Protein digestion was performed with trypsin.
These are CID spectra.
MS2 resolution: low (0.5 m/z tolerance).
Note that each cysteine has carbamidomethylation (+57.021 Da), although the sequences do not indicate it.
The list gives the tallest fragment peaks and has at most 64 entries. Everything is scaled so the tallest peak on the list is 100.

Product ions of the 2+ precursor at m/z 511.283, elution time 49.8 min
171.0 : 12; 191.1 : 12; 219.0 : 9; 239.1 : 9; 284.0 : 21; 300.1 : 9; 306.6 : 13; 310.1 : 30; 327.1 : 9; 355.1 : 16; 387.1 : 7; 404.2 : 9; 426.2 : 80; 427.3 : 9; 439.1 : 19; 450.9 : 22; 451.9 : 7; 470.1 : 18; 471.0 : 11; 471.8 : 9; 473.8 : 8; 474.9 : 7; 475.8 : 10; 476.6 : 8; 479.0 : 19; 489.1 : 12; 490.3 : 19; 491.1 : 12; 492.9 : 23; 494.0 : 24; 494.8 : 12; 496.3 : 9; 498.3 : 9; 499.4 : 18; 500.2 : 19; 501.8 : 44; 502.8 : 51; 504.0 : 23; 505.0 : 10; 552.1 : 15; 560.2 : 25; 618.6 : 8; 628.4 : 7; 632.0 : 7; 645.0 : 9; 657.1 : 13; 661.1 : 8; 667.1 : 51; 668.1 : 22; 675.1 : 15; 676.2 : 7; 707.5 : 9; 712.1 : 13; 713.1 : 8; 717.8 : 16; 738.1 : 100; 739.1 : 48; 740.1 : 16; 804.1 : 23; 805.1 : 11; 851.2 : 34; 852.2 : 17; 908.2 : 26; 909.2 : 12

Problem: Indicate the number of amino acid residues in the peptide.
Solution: A total of 9 residues.

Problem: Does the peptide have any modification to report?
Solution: No reportable modification.

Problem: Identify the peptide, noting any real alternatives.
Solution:
1. LGIAEVEYK - 98%

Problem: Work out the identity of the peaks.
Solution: 171.0 [b2], 284.0 [b3], 310.1 [y2], 355.1 [b4], 426.2 [y7 2+], 439.1 [y3], 501.8 [precursor-H2O 2+], 667.1 [y5], 668.1 [y5 isotope], 712.1 [b7], 713.1 [b7 isotope], 738.1 [y6], 739.1 [y6 isotope], 851.2 [y7], 852.2 [y7 isotope], 908.2 [y8], 909.2 [y8 isotope]

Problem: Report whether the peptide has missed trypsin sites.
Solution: No site was missed.